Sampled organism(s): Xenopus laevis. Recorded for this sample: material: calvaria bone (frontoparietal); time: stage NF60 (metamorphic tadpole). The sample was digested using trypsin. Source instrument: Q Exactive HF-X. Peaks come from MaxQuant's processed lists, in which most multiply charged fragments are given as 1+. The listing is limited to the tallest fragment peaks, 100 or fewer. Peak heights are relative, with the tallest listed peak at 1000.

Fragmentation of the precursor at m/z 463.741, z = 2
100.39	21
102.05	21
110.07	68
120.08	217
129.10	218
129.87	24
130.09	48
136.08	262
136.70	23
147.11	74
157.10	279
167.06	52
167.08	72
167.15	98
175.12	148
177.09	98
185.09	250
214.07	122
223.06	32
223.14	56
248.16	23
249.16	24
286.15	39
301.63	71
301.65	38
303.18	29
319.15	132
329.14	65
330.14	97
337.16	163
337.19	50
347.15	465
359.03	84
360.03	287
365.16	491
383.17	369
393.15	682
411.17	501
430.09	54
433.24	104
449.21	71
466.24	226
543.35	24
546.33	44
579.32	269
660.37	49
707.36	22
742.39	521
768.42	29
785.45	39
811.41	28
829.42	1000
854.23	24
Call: PSYLYQR, 0.99
Mods: none
Elemental formula: C43H63N11O12
Cleavages seen: 6 of 6
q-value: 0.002
Neutral mass: 925.467 Da
Residues whose order the peaks leave open: none
Identified fragments: Imm-Y at 136.08; a2 at 157.10; b2-H2O at 167.08; y1 at 175.12; b2 at 185.09; y2-NH3 at 286.15; y2 at 303.18; b3-H2O at 330.14; y3-NH3 at 449.21; y3 at 466.24; y4 at 579.32; y5 at 742.39; y6-H2O at 811.41; y6 at 829.42